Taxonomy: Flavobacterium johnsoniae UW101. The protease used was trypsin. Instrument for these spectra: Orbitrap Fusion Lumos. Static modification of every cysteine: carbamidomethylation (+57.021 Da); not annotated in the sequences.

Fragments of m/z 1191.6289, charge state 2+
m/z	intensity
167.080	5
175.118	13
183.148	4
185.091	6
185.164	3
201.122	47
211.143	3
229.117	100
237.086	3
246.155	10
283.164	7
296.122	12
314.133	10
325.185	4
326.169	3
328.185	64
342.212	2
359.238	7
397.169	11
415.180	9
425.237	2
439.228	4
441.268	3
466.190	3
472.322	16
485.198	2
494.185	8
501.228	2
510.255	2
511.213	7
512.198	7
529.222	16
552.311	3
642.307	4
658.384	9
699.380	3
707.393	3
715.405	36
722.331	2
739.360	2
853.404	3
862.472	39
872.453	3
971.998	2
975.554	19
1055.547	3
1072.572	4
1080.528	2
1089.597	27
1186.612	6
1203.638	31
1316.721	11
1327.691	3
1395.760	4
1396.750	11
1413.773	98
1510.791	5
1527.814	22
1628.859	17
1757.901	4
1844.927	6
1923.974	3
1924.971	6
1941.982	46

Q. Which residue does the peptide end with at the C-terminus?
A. Arginine [R].

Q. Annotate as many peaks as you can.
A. 175.118 [y1 +R], 246.155 [y2 +A], 359.238 [y3 +L], 472.322 [y4 +L], 658.384 [y6 +GE], 715.405 [y7 +G], 862.472 [y8 +F], 975.554 [y9 +L], 1089.597 [y10 +N], 1203.638 [y11 +N], 1316.721 [y12 +L], 1413.773 [y13 +P], 707.393 [y13^2], 1527.814 [y14 +N], 1628.859 [y15 +T], 1757.901 [y16 +E], 1844.927 [y17 +S], 1941.982 [y18 +P], 229.117 [b2 +DL], 328.185 [b3 +V], 441.268 [b4 +L], 342.212 [y3-NH3], 1072.572 [y10-NH3], 1186.612 [y11-NH3], 1395.760 [y13-H2O], 1396.750 [y13-NH3], 1510.791 [y14-NH3], 1923.974 [y18-H2O], 1924.971 [y18-NH3], 201.122 [a2], 167.080 [internal-PS-H2O], 183.148 [internal-LP-CO], 185.091 [internal-PS], 211.143 [internal-LP], 296.122 [internal-PSE-H2O], 314.133 [internal-PSE], 325.185 [internal-NPL], 415.180 [internal-PSET], 439.228 [internal-NPLN], 529.222 [internal-PSETN], 552.311 [internal-PLNNL], 699.380 [internal-PLNNLF]

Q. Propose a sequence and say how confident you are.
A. DLVLPSETNPLNNLFGGELLAR (confidence 0.99)

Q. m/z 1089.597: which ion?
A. The m/z 1089.597 peak is y10, meaning the last 10 residues (NLFGGELLAR), charge 1+.